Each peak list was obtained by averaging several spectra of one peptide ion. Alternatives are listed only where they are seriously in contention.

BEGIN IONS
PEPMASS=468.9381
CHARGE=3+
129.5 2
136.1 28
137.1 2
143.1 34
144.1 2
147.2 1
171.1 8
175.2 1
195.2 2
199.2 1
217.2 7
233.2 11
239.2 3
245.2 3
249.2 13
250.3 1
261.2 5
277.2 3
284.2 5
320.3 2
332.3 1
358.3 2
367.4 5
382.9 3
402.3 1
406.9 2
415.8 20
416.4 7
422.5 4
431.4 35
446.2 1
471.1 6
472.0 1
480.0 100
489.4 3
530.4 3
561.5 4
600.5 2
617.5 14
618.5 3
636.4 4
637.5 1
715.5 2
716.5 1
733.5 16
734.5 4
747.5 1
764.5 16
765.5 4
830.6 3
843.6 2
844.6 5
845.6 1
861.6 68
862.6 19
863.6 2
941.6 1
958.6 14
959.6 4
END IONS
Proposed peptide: GLIYPPFSNIRK
Match probability: 99%
Mods: none | Elemental formula: C67H105N17O16 | Backbone bonds with an ion: 8 of 11 | Stretches of unproven order: G1-L2, I10-K12
Annotated peaks:
y3	416.4
y4	530.4
y5	617.5
y6	764.5
y6(2+)	382.9
y7	861.6
y7(2+)	431.4
y8	958.6
y8(2+)	480.0
y9(2+)	561.5
b2	171.1
b3	284.2
y7-H2O	843.6
y7-NH3	844.6
a2	143.1
immonium Y	136.1
y5 M+1	618.5
y6 M+1	765.5
y7-NH3 M+1	845.6
y7 M+1	862.6
y8 M+1	959.6

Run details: The sample under study is from Zea mays. The spectra were recorded with HCD fragmentation. Fragments were measured at unit resolution, so match them within 0.5 m/z.